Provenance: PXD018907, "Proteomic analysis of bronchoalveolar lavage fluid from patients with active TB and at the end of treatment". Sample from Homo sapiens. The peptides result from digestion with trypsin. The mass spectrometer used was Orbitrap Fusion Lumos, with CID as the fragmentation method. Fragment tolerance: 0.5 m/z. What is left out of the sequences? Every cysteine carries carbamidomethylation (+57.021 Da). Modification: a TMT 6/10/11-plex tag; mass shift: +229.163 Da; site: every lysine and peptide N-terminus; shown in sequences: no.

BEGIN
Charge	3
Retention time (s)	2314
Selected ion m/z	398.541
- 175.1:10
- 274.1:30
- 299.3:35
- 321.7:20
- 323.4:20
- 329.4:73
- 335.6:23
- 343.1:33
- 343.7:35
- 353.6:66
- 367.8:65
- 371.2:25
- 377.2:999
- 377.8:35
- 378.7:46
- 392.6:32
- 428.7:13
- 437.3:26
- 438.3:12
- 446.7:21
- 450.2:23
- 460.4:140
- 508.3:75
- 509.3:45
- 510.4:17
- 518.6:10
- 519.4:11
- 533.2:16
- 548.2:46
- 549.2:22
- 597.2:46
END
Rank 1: YGM(+15.99)HWVR (80%)
Precursor neutral mass: 1192.601 Da
Fragment assignments:
y1 175.1
y2 274.1
b2 450.2
b5++ or y3 460.4